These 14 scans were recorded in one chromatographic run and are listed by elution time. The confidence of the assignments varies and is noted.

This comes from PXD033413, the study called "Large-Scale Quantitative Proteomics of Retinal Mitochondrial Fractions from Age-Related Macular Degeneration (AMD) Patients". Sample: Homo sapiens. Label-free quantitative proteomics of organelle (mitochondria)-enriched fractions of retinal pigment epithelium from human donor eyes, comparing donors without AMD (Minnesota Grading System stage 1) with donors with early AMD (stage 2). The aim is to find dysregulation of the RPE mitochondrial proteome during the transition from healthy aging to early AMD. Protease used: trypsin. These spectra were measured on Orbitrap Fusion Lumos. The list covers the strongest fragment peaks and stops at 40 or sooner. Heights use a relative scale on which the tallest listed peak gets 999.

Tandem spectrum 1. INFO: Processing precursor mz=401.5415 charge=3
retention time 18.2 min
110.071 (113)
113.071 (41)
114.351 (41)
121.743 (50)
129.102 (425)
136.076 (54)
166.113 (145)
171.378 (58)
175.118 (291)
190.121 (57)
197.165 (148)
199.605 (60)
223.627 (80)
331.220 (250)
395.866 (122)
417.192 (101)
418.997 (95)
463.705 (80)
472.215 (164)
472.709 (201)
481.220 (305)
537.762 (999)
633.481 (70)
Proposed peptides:
1) KLQEEEDRR | confident, 99%
Modified residues: none | Theoretical neutral mass: 1201.6051 Da | Error: -2.0 ppm | Protein's organism: Homo sapiens | Residues whose order the peaks leave open: none
Ions assigned:
  537.762 y8(2+)
  481.220 y7(2+)
  175.118 y1
  331.220 y2
  472.709 y7-NH3(2+)
  472.215 y7-H2O(2+)
  166.113 y2(2+)
  395.866 parent-NH3(3+)
  417.192 y6(2+)
  223.627 y3(2+)

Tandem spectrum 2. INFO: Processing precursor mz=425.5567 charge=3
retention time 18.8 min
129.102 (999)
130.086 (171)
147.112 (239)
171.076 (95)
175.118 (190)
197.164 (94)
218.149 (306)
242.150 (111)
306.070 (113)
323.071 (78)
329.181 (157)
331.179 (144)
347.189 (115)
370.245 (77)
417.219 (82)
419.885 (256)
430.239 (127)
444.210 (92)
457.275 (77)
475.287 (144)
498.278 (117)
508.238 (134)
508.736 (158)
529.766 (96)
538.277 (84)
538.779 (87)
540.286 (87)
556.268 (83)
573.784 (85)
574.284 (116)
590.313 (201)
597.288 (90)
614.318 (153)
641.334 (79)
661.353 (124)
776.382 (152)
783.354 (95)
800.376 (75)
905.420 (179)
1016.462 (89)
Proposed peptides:
1) KLQEDADKEAK | confident, 99%
Modified residues: none | Theoretical neutral mass: 1273.6514 Da | Error: -2.4 ppm | Protein's organism: Homo sapiens | Residues whose order the peaks leave open: L2-Q3
Ions assigned:
  129.102 y1-H2O
  218.149 y2
  419.885 parent-NH3(3+)
  147.112 y1
  590.313 y5
  905.420 y8
  130.086 y1-NH3
  508.736 y9-H2O(2+) M+1
  329.181 y3-H2O
  614.318 b5
  776.382 y7
  331.179 y6(2+)
  475.287 y4
  508.238 y9-H2O(2+)
  661.353 y6
  574.284 y10(2+) M+1
  347.189 y3
  242.150 int(LQ)
  783.354 b7-NH3
  444.210 y8-H2O(2+)
  597.288 b5-NH3
  573.784 y10(2+)
  556.268 b10-NH3(2+)
  370.245 b3
  457.275 y4-H2O
  800.376 b7

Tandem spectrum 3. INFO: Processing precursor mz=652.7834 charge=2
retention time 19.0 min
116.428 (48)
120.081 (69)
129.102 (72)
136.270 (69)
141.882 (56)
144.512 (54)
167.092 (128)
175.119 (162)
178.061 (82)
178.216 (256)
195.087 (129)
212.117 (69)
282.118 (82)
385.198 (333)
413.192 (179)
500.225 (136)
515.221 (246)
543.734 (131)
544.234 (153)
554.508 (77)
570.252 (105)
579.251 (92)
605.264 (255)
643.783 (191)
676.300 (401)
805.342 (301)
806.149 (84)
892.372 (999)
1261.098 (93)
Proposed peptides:
1) FAGHSEAGGGSGDR | confident, 99%
Modified residues: none | Theoretical neutral mass: 1303.5541 Da | Error: -1.5 ppm | Protein's organism: Homo sapiens | Residues whose order the peaks leave open: G8-D13
Ions assigned:
  892.372 y10
  676.300 y8
  385.198 a4
  805.342 y9
  605.264 y7
  515.221 y11(2+)
  643.783 parent-H2O(2+)
  413.192 b4
  175.119 y1
  544.234 y12(2+) M+1
  500.225 b5
  543.734 y12(2+)
  195.087 int(GH)
  167.092 int(GH-CO)
  579.251 y13(2+)
  282.118 int(GHS)
  120.081 immonium F

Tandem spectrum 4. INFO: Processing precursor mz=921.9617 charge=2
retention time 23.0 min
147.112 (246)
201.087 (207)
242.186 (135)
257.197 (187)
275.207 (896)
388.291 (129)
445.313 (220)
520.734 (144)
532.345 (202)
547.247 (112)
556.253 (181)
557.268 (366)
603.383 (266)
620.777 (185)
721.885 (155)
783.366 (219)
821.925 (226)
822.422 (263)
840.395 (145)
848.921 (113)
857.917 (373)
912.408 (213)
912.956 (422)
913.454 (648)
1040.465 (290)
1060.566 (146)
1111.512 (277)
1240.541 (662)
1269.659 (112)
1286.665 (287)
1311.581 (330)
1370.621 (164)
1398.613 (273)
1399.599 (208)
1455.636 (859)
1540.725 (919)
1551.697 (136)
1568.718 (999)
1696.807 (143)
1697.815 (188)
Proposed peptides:
1) AEAERPEEQAEASGLKK | confident, 99%
Modified residues: none | Theoretical neutral mass: 1841.9119 Da | Error: -1.7 ppm | Protein's organism: Homo sapiens | Residues whose order the peaks leave open: A1-E2, A3-E4, P6-E7
Ions assigned:
  1568.718 b15
  1540.725 a15
  275.207 y2
  1455.636 b14
  1240.541 b11
  913.454 parent-NH3(2+)
  912.956 parent-H2O(2+)
  557.268 b5
  1311.581 b12
  1040.465 b9
  1286.665 y12
  1111.512 b10
  1398.613 b13
  603.383 y6
  822.422 y15(2+) M+1
  147.112 y1
  821.925 y15(2+)
  445.313 y4
  783.366 b7
  912.408 b8
  201.087 b2
  532.345 y5
  1697.815 b16 M+1
  257.197 y2-H2O
  620.777 b11(2+)
  556.253 b10(2+)
  1370.621 a13
  721.885 y13(2+)
  1060.566 y10
  840.395 b16-NH3(2+)
  520.734 b9(2+)
  1696.807 b16
  1551.697 b15-NH3
  242.186 int(LK)
  388.291 y3
  848.921 b16(2+)
  547.247 b10-H2O(2+)

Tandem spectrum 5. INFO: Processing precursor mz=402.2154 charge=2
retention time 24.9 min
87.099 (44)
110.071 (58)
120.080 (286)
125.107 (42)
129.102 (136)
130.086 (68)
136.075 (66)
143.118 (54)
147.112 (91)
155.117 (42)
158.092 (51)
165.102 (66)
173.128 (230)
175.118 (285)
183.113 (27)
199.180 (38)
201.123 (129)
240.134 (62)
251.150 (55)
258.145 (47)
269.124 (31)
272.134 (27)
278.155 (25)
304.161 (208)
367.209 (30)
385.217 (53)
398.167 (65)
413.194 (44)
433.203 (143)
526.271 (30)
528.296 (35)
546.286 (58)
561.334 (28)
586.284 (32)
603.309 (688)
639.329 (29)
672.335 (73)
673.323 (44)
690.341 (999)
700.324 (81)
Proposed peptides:
1) LSGIEER | confident, 99%
Modified residues: none | Theoretical neutral mass: 802.4185 Da | Error: -2.8 ppm | Protein's organism: Homo sapiens | Residues whose order the peaks leave open: none
Ions assigned:
  690.341 y6
  603.309 y5
  175.118 y1
  173.128 a2
  304.161 y2
  433.203 y3
  201.123 b2
  672.335 y6-H2O
  240.134 b3-H2O
  546.286 y4
  158.092 y1-NH3
  258.145 b3
  586.284 y5-NH3
  183.113 b2-H2O

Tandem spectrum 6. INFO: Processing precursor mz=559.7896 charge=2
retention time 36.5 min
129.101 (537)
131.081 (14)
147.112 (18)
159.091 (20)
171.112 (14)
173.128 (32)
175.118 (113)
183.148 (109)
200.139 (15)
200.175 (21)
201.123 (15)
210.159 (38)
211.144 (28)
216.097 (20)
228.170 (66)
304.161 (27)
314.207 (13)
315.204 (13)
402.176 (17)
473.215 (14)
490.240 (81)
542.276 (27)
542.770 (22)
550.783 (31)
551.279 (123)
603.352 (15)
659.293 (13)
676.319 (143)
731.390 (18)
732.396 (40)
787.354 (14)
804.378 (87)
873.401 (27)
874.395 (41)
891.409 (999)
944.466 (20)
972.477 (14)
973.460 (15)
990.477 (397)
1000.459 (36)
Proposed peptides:
1) KVSQWWER | confident, 99%
Modified residues: none | Theoretical neutral mass: 1117.5669 Da | Error: -2.0 ppm | Protein's organism: Homo sapiens | Residues whose order the peaks leave open: none
Ions assigned:
  891.409 y6
  990.477 y7
  676.319 y4
  551.279 parent-NH3(2+)
  175.118 y1
  804.378 y5
  490.240 y3
  228.170 b2
  210.159 b2-H2O
  550.783 parent-H2O(2+)
  211.144 b2-NH3
  304.161 y2
  873.401 y6-H2O
  200.175 a2
  159.091 immonium W
  944.466 b7
  216.097 int(SQ)
  402.176 int(SQW)
  973.460 y7-NH3
  473.215 y3-NH3
  787.354 y5-NH3
  315.204 b3
  659.293 y4-NH3

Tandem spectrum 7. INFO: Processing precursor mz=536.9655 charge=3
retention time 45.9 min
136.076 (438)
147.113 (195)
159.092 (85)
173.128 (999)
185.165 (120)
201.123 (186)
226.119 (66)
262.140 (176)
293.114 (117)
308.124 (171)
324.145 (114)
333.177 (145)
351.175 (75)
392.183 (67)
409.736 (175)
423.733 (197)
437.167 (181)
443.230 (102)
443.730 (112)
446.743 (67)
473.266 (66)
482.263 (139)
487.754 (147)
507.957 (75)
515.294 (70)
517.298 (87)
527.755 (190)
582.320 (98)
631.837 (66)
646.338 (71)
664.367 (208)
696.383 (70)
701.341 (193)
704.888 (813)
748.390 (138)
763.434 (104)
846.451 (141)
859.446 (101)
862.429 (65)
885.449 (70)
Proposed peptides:
1) SLGTRPPHVFAIADK | confident, 99%
Modified residues: none | Theoretical neutral mass: 1607.8784 Da | Error: -2.3 ppm | Protein's organism: Homo sapiens | Residues whose order the peaks leave open: G3-R5, P6-H8
Ions assigned:
  173.128 a2
  704.888 y13(2+)
  664.367 y6
  423.733 b8(2+)
  147.113 y1
  201.123 b2
  262.140 y2
  333.177 y3
  846.451 b8
  763.434 y7
  582.320 b11(2+)
  517.298 y5
  507.957 y14(3+)
  515.294 b5
  473.266 b9(2+)

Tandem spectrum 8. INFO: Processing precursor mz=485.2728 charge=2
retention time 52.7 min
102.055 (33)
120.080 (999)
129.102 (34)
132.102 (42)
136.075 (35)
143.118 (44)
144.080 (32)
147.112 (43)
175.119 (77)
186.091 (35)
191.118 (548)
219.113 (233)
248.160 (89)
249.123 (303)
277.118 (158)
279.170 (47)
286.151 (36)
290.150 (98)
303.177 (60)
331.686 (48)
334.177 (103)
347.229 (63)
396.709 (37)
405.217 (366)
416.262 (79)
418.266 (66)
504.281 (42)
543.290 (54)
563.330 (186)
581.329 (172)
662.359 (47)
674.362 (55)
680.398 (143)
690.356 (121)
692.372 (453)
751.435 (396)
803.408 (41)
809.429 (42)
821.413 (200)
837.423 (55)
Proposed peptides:
1) AFAVYAVTK | confident, 99%
Modified residues: none | Theoretical neutral mass: 968.5331 Da | Error: -2.1 ppm | Protein's organism: Homo sapiens | Residues whose order the peaks leave open: A1-F2
Ions assigned:
  120.080 immonium F
  191.118 a2
  751.435 y7
  219.113 b2
  581.329 y5
  680.398 y6
  334.177 int(AVY)
  290.150 b3
  248.160 y2
  418.266 y4
  347.229 y3
  147.112 y1
  136.075 immonium Y
  129.102 y1-H2O
Probably co-isolated: FEEFLQR, 2+, precursor 484.74. Ions: y1 175.119, b2 277.118, y2 303.177, y3 416.262, y4 563.330, y5 692.372, y6 821.413

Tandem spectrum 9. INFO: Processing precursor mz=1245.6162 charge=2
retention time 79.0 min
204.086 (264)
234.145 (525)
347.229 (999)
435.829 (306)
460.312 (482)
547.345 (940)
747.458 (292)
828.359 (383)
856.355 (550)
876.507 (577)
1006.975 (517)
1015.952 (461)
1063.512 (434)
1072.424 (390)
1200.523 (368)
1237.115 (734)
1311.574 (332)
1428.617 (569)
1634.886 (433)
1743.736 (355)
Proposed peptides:
1) MEDTLEHTDKEVSVETVSILSK | probable, 90%
Modified residues: none | Theoretical neutral mass: 2489.2207 Da | Error: -1.1 ppm | Protein's organism: Homo sapiens | Residues whose order the peaks leave open: M1-H7, T8-D9, E11-V12, S13-V14, T16-V17, S21-K22
Ions assigned:
  347.229 y3
  547.345 y5
  1237.115 parent-NH3(2+)
  876.507 y8
  1428.617 b12
  856.355 b7
  234.145 y2
  460.312 y4
  1015.952 b18(2+)
  1063.512 b19-H2O(2+)
  1634.886 y15
  1072.424 b9
  828.359 a7
  1200.523 b10
  747.458 y7

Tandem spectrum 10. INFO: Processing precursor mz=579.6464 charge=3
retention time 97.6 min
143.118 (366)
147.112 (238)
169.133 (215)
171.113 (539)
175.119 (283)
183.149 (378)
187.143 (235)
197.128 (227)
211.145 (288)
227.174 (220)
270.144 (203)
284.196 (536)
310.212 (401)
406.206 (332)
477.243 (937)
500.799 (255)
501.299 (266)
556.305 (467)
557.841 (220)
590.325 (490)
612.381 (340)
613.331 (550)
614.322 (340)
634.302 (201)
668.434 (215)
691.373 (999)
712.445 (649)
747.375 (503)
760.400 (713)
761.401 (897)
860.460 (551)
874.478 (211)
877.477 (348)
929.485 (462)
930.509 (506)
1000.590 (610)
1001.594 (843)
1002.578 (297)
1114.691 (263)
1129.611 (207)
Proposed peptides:
1) GGGHPLDLLSVTLASGSR | probable, 90%
Modified residues: none | Theoretical neutral mass: 1735.9217 Da | Error: -2.5 ppm | Protein's organism: Homo sapiens | Residues whose order the peaks leave open: G1-D7, S10-V11, S15-S17
Ions assigned:
  691.373 y7
  477.243 y5
  860.460 b9
  747.375 b8
  590.325 y6
  929.485 b10-H2O
  877.477 y9
  406.206 y4
  175.119 y1
  1129.611 b12-H2O
  634.302 b7

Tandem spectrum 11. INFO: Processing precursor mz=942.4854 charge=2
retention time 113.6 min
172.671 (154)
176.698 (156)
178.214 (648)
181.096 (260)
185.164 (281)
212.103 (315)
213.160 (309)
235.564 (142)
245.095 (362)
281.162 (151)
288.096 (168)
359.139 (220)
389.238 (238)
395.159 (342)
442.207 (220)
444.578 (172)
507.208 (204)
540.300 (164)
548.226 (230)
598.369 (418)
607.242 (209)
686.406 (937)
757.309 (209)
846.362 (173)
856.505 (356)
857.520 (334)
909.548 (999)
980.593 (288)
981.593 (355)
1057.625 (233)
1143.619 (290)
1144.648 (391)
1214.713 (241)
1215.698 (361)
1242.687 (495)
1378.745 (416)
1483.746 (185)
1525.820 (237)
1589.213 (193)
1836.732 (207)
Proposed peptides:
1) [Acetyl]-MNPEKDFAPLTPNIVR | probable, 90%
Modified residues: acetylation on the N-terminus | Theoretical neutral mass: 1882.9611 Da | Error: -2.6 ppm | Protein's organism: Homo sapiens | Residues whose order the peaks leave open: M1-N2, P3-K5, P9-T11, P12-R16
Ions assigned:
  909.548 y8
  1242.687 y11
  598.369 y5
  981.593 y9 M+1
  980.593 y9
  757.309 b6
  288.096 b2

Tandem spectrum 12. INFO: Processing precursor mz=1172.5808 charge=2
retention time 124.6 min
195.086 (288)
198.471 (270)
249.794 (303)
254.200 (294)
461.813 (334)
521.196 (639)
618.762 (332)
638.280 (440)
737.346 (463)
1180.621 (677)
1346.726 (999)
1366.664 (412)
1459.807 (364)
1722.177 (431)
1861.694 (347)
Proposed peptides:
1) [Gln->pyro-Glu]-QNPTDVVVAAGEPAILEC[Carbamidomethyl]QPPR | possible, 60%
Ions assigned:
  1180.621 y10
  521.196 b5-H2O
  737.346 b7
  638.280 b6
  1366.664 y12

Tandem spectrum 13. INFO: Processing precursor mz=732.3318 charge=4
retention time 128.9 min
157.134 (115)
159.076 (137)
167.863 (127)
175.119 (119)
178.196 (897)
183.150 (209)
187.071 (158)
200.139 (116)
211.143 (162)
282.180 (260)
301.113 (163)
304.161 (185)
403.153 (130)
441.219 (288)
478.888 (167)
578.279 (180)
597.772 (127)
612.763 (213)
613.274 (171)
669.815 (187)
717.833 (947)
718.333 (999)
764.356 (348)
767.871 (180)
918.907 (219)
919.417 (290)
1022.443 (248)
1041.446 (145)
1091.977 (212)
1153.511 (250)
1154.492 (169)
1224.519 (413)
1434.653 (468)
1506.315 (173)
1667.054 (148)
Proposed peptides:
1) GENLFAITDEGMDVPLAMEEWHHER | probable, 90%
Modified residues: none | Theoretical neutral mass: 2925.3062 Da | Error: -2.8 ppm | Protein's organism: Homo sapiens | Residues whose order the peaks leave open: G1-E2, L4-E10, G11-V14, P15-L16, A17-M18
Ions assigned:
  718.333 y11(2+) M+1
  717.833 y11(2+)
  1434.653 y11
  1224.519 y9
  764.356 y5
  919.417 y15(2+) M+1
  441.219 y3
  282.180 int(PLA)
  1022.443 y7
  918.907 y15(2+)
  612.763 y9(2+)
  183.150 int(PL-CO)
  304.161 y2
  578.279 y4
  478.888 y11(3+)
  301.113 b3
  211.143 int(PL)
  187.071 b2
  159.076 a2
  175.119 y1

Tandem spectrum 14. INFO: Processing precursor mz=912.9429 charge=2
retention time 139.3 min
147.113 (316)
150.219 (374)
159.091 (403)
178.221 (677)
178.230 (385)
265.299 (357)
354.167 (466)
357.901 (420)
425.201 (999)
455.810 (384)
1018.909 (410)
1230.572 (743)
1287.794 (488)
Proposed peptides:
1) [Gln->pyro-Glu]-QELAAVC[Carbamidomethyl]YETNVLGFK | probable, 90%
Modified residues: cyclisation to pyroglutamate on the N-terminus and carbamidomethylation on C7 | Theoretical neutral mass: 1823.8764 Da | Error: -2.8 ppm | Protein's organism: Homo sapiens | Residues whose order the peaks leave open: Q1-L3, A5-V6, C7-F15
Ions assigned:
  425.201 b4
  1230.572 y10
  354.167 b3
  147.113 y1